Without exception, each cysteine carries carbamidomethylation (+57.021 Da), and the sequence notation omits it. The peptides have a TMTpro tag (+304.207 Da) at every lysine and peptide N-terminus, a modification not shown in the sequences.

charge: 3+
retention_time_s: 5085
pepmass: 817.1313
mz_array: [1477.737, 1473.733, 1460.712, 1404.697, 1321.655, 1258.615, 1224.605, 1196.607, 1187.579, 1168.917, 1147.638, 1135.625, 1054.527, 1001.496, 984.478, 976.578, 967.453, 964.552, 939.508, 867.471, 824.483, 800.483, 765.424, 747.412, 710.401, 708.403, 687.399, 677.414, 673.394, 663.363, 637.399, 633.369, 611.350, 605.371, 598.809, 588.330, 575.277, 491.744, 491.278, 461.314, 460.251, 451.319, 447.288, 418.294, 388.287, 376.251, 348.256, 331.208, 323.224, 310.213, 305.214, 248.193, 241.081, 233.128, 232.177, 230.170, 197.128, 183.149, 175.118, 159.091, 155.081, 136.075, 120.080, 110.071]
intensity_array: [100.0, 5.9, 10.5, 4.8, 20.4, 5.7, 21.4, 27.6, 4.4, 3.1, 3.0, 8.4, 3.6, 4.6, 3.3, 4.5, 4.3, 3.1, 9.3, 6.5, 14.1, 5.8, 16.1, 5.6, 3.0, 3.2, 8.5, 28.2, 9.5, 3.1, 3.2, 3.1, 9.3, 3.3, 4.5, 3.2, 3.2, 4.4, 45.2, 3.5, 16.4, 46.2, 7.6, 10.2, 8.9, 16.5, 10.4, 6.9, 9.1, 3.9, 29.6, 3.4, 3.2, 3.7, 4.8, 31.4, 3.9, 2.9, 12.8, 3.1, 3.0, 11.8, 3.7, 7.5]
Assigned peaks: F immonium 120.080; Y immonium 136.075; tag ion 305.214; int. PVL 310.213; a1 348.256; b1 376.251; y1 451.319; b2 491.278; b3 588.330; int. KDD 663.363; y3 677.414; b4 687.399; b5 800.483; y4 824.483; y5 939.508; y6 1054.527
ID: ADPVLYKDDFPEK (prob. 99%)
Molecular formula: C95[13C]21H180N18[15N]6O32 | Calculated monoisotopic mass: 2448.3722 Da | Protein: Exostosin-2 (Ext2, P70428) | Residues: 696-708 | Measured neutral mass: 2448.372 Da | Order not shown by the fragments: Y6-K7, P11-E12

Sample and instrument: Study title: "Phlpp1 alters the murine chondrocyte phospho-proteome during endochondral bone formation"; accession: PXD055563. The sample was prepared from Mus musculus. Experimental condition: material: chondrocytes; extract: total protein (unenriched); fraction: 02. Cleaved with trypsin. Tandem mass spectra were obtained on Orbitrap Fusion Lumos.